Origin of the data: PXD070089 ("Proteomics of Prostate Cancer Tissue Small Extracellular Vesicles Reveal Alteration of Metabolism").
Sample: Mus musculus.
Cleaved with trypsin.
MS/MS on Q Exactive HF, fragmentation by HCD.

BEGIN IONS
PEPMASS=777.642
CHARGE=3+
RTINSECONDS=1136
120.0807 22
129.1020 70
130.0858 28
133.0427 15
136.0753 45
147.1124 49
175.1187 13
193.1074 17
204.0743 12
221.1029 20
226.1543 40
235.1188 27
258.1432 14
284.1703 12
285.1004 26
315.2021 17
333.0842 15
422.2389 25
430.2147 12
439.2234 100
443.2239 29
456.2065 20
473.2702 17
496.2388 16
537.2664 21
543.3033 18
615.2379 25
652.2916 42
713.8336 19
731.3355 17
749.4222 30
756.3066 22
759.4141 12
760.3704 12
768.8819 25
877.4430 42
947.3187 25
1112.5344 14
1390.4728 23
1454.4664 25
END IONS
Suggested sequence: HM(ox)C(cam)GLC(cam)GDYNDDPKN(deam)DFQK
Confidence: 0.90
Chemical formula: C95H139N27O36S3
Theoretical neutral mass: 2329.9038 Da
Intensity explained: 72%
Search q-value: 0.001
Protein: Mucin-2 (Fcgbpl1, E9PVG8)
Taxon: Mus musculus
Residues whose order the peaks leave open: H1-M2, C3-L5, C6-D8, Y9-D12, P13-K14, F17-Q18
Fragment annotation:
imm F: 120.0807
y1-H2O: 129.1020
y1-NH3: 130.0858
imm C(cam): 133.0427
imm Y: 136.0753
y1: 147.1124
b2-CH4SO: 221.1029
int(PK): 226.1543
y2-NH3: 258.1432
b2: 285.1004
int(C(cam)GD): 333.0842
y3: 422.2389
y7-H2O 2+: 430.2147
y7 2+: 439.2234
int(DDPK): 456.2065
y4: 537.2664
b5: 615.2379
y5: 652.2916
int(PKN(deam)DFQ): 731.3355
precursor-CH4SO 3+: 756.3066
y7: 877.4430
b8: 947.3187
b12-CH4SO: 1390.4728
b12: 1454.4664